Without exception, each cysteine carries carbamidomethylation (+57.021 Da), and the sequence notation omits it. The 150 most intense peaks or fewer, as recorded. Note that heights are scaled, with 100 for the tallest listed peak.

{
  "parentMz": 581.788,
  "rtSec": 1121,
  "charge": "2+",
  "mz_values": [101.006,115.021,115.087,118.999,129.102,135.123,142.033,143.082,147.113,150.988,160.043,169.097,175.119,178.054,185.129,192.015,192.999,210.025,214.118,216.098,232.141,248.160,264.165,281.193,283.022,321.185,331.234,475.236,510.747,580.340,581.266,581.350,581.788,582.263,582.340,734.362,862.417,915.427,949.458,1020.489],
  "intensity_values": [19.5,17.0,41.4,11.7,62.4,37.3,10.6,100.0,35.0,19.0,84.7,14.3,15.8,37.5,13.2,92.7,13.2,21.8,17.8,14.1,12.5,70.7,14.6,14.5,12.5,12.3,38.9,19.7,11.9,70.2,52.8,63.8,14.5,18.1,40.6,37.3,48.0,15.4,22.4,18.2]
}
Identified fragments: 147.113: y1 +K | 248.160: y2 +T | 734.362: y7 | 862.417: y9 +GA | 949.458: y10 +S | 475.236: y10^2 | 1020.489: y11 +A | 510.747: y11^2 | 143.082: b2 +AA | 214.118: b3 +A | 915.427: b11 | 129.102: y1-18 | 115.087: a2 | 581.788: p^2 | 216.098: internal-ASG
Interpretation: AAASGAAGDKDTK
Assignment confidence: 99%
Monoisotopic mass: 1161.5626 Da; Source protein: Cytoskeleton-associated protein 5 (Ckap5, A2AGT5); Position in protein: 521-533; Organism: Mus musculus; Neutral mass: 1161.561 Da; Residues whose order the peaks leave open: G5-A6, A7-D11

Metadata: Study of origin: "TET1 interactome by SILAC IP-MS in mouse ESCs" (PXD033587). In terms of species, the sample is from Mus musculus. The sample: material: embryonic stem cells; silac mix: Tet1 FLAG IP (light) vs empty vector IP (heavy). Digestion protease: trypsin. Peptides were fragmented with HCD and the spectra were recorded on LTQ Orbitrap Velos.